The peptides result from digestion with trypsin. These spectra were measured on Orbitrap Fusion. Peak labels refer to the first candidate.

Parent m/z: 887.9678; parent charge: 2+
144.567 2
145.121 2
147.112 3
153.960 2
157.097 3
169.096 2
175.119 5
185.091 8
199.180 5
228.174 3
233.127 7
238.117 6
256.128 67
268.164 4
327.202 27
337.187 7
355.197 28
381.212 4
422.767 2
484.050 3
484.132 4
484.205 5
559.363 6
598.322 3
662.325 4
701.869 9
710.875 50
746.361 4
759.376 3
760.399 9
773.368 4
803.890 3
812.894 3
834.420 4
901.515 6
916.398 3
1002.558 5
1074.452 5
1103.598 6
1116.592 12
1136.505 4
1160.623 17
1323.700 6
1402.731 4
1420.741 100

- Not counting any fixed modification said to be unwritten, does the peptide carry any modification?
  Nope.

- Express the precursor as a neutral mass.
  The calculation (m/z − 1.00728) × 2 returns 1773.921 Da.

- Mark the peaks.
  [(175.119, "y(1)+"), (559.363, "y(5)+"), (901.515, "y(9)+"), (1002.558, "y(10)+"), (1103.598, "y(11)+"), (1160.623, "y(12)+"), (1323.700, "y(13)+"), (1420.741, "y(14)+"), (710.875, "y(14)++"), (760.399, "y(15)++"), (185.091, "b(2)+"), (256.128, "b(3)+"), (355.197, "b(4)+"), (1402.731, "y(14)-H2O+"), (701.869, "y(14)-H2O++"), (238.117, "b(3)-H2O+"), (337.187, "b(4)-H2O+"), (157.097, "a(2)+"), (327.202, "a(4)+"), (169.096, "internal PA"), (268.164, "internal PAV")]

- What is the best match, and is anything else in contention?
  SPAVPYGTTGGLDTVAIR
Estimated confidence: very high

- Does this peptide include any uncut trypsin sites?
  None present.